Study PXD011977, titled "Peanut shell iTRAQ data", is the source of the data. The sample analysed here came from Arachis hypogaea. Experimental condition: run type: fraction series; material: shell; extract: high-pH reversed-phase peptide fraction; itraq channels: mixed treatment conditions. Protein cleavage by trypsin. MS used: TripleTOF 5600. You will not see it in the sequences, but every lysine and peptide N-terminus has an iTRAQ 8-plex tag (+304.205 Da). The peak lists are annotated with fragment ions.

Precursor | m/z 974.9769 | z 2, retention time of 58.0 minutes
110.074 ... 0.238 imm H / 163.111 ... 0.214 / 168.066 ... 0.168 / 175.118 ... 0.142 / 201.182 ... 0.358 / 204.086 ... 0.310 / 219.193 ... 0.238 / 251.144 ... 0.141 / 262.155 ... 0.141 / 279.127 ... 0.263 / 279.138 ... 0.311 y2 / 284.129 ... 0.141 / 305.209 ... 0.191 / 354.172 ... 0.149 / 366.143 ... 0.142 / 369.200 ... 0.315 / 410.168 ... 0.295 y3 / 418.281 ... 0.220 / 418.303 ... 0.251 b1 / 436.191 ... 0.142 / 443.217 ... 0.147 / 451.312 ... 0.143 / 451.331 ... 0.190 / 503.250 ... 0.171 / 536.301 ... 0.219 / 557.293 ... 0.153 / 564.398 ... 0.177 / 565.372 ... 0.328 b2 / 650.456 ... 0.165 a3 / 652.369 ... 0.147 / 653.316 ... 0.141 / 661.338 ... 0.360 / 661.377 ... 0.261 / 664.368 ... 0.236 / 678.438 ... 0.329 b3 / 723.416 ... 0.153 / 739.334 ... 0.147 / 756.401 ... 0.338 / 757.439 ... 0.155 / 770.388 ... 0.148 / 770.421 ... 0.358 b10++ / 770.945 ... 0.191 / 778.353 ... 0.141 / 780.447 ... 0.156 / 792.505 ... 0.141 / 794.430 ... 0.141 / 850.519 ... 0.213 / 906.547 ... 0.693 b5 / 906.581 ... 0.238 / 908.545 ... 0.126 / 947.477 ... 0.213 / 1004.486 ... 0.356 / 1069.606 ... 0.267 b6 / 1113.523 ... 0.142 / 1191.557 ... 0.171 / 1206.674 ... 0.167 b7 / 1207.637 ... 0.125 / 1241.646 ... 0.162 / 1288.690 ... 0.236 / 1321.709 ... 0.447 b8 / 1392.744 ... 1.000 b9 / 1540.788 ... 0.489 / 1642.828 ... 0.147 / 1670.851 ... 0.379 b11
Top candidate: LFILDYHDAFMPY
Match probability: 99%
Molecular formula: C88[13C]7H133N18[15N]O23S
Theoretical neutral mass: 1947.9748 Da
Mass error: -18.2 ppm
Cleavages seen: 10 of 12
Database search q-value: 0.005
Precursor neutral mass: 1947.939 Da
Order not shown by the fragments: L4-D5, P12-Y13